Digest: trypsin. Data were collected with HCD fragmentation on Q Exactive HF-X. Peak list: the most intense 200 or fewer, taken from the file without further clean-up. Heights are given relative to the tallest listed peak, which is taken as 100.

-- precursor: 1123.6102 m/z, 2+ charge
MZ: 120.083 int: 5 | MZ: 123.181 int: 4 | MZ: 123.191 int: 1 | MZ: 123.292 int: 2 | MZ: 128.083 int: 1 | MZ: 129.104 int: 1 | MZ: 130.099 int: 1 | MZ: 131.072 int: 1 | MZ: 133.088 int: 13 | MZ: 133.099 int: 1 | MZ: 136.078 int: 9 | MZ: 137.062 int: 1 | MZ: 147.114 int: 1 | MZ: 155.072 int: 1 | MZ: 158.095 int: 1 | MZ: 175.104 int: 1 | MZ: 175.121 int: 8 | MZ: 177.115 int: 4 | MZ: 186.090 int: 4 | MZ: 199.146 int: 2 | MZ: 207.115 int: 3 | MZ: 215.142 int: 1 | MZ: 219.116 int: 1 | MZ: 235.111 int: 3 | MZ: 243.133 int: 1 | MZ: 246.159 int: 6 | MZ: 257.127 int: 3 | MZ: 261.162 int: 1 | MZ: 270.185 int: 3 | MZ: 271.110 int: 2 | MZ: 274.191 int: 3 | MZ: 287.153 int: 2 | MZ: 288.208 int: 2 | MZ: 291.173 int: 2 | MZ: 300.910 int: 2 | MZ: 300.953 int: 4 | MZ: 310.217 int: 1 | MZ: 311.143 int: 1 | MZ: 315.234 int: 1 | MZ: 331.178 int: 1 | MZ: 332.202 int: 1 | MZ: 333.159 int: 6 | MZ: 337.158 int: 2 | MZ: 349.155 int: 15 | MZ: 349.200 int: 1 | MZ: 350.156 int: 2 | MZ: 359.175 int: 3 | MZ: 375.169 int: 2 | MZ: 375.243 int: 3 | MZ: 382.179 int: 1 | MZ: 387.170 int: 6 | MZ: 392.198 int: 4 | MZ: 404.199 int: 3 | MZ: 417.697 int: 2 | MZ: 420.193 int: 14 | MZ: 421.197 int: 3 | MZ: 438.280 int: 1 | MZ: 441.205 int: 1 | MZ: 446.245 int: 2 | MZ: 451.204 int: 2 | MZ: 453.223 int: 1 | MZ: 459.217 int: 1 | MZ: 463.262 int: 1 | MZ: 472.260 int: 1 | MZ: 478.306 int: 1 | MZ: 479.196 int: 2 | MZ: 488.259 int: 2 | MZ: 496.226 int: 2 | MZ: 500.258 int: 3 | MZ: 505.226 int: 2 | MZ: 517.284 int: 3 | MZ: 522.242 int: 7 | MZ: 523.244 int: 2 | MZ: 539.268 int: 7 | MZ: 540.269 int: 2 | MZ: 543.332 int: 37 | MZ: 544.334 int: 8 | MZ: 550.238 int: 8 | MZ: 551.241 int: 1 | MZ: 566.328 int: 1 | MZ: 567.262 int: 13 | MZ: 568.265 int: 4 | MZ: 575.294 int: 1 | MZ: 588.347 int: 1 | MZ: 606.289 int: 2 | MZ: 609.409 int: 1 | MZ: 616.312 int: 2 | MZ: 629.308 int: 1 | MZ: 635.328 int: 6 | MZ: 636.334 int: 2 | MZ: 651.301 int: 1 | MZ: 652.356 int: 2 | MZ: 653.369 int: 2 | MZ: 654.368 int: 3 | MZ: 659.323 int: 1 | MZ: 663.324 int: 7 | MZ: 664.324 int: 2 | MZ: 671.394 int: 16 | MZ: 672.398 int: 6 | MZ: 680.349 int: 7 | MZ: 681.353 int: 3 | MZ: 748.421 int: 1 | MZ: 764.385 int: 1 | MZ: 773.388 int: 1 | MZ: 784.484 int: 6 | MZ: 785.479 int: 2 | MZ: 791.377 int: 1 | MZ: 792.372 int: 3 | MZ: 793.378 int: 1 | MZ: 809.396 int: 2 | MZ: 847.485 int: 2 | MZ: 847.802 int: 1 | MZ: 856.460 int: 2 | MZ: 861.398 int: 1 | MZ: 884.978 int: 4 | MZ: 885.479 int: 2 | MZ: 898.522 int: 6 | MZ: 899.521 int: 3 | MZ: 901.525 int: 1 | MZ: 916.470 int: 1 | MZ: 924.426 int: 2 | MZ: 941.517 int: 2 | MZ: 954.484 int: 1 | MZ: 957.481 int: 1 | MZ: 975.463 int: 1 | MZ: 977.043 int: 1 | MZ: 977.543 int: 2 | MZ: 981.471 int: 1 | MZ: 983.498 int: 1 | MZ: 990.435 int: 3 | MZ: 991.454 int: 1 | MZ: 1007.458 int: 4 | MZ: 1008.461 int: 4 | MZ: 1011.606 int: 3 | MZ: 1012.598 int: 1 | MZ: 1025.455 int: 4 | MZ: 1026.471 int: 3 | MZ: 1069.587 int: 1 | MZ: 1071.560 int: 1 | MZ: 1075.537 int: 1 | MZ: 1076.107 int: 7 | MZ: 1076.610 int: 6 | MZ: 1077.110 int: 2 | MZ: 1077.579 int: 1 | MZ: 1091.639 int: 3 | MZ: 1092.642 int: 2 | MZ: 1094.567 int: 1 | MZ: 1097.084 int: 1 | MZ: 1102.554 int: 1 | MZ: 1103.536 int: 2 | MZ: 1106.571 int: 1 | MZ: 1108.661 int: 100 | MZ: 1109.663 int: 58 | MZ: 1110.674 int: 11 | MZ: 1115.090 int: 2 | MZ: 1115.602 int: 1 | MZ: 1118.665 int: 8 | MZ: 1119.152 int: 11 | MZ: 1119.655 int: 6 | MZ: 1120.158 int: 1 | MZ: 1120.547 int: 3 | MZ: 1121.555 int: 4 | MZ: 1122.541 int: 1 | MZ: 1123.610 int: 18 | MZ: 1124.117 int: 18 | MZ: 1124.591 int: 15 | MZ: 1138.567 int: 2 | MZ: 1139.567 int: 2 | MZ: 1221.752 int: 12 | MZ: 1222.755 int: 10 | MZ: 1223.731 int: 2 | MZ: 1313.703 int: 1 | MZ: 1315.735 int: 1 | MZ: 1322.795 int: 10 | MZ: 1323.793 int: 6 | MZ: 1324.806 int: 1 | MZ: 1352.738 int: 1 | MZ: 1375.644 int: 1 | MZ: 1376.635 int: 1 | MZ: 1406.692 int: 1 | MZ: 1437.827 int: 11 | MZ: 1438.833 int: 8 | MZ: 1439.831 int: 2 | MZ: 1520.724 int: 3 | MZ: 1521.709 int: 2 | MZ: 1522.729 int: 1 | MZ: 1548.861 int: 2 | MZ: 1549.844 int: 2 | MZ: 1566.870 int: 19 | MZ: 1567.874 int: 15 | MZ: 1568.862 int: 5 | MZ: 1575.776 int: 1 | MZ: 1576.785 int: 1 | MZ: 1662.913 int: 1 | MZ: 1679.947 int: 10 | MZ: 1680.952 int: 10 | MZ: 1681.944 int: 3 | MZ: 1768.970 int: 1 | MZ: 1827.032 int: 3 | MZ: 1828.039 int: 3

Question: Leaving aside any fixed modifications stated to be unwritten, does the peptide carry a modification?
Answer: No, there is none to report.

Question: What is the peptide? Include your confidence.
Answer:
#1 YANAFIEDTLPLNIQPATVR - near certain, 99%

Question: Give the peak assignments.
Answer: imm F = 120.08; imm Y = 136.08; y1-NH3 = 158.10; y1 = 175.12; internal-AN = 186.09; a2 = 207.12; internal-TL = 215.14; internal-AF = 219.12; b2 = 235.11; internal-ANA = 257.13; internal-FI = 261.16; y2 = 274.19; internal-AFI = 332.20; internal-NAF = 333.16; b3 = 349.16; b3 M+1 = 350.16; y3 = 375.24; a4 = 392.20; internal-ANAF = 404.20; b4 = 420.19; b4 M+1 = 421.20; internal-LPLN = 438.28; internal-NAFI = 446.25; internal-IEDT = 459.22; a5 = 539.27; a5 M+1 = 540.27; y5 = 543.33; y5 M+1 = 544.33; b5-NH3 = 550.24; b5-NH3 M+1 = 551.24; b5 = 567.26; b5 M+1 = 568.27; a6 = 652.36; y6-NH3 = 654.37; b6-NH3 = 663.32; b6-NH3 M+1 = 664.32; y6 = 671.39; y6 M+1 = 672.40; b6 = 680.35; b6 M+1 = 681.35; y7 = 784.48; b7-H2O = 791.38; b7-NH3 = 792.37; b7-NH3 M+1 = 793.38; b7 = 809.40; y8 = 898.52; y8 M+1 = 899.52; b8 = 924.43; b9-H2O = 1007.46; b9-H2O M+1 = 1008.46; y9 = 1011.61; y10-NH3 = 1091.64; y10-NH3 M+1 = 1092.64; y10 = 1108.66; y10 M+1 = 1109.66; y10 M+2 = 1110.67; precursor-NH3++ = 1115.09; b10-H2O = 1120.55; b10-H2O M+1 = 1121.56; precursor++ = 1123.61; precursor++ M+1 = 1124.12; y11 = 1221.75; y11 M+1 = 1222.76; y12 = 1322.80; y12 M+1 = 1323.79; y12 M+2 = 1324.81; y13 = 1437.83; y13 M+1 = 1438.83; y13 M+2 = 1439.83; y14-H2O = 1548.86; y14-NH3 = 1549.84; y14 = 1566.87; y14 M+1 = 1567.87; y15-NH3 = 1662.91; y15 = 1679.95; y15 M+1 = 1680.95; y15 M+2 = 1681.94; y16 = 1827.03; y16 M+1 = 1828.04

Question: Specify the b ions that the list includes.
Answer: b2, b3, b4, b5, b6, b7 and b8.

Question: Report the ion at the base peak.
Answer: What appears at m/z 1108.661 is y10, namely the last 10 residues (PLNIQPATVR), charge 1+.